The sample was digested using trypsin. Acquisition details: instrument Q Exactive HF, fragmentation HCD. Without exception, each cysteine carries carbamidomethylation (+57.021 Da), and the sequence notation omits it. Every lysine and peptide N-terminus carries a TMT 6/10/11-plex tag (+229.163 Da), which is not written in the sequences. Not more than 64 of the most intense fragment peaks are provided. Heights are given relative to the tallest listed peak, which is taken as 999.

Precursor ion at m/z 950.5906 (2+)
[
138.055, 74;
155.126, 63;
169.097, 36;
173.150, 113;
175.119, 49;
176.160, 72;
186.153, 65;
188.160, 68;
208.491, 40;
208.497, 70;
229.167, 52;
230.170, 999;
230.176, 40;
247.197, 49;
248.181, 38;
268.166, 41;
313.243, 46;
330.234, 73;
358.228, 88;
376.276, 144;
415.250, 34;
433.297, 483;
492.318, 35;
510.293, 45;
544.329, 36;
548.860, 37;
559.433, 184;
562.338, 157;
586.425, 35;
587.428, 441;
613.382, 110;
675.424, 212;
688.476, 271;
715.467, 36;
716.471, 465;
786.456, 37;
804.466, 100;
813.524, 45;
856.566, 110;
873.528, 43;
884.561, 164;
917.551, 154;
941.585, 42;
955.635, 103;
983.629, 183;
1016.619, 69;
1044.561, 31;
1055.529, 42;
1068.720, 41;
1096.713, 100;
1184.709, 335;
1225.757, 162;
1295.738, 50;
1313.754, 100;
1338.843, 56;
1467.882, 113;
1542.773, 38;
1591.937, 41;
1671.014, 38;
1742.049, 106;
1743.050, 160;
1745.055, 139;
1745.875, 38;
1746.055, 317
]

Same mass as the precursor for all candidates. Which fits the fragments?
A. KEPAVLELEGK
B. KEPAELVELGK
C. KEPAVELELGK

The answer is A, KEPAVLELEGK.

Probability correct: 99%
Explained peaks:
internal-PA	169.097
intact tag	230.170
internal-PAV	268.166
y1	376.276
y2	433.297
b5++	492.318
internal-PAVLE	510.293
y8++	544.329
b6++	548.860
a1	559.433
y3	562.338
b1	587.428
b7++	613.382
y4	675.424
a2	688.476
b2	716.471
y5-H2O	786.456
y5	804.466
b3	813.524
a4	856.566
b4	884.561
y6	917.551
prec-H2O++	941.585
a5	955.635
b5	983.629
y7	1016.619
a6	1068.720
b6	1096.713
y9	1184.709
b7	1225.757
y10-H2O	1295.738
y10	1313.754
b8	1338.843
b9	1467.882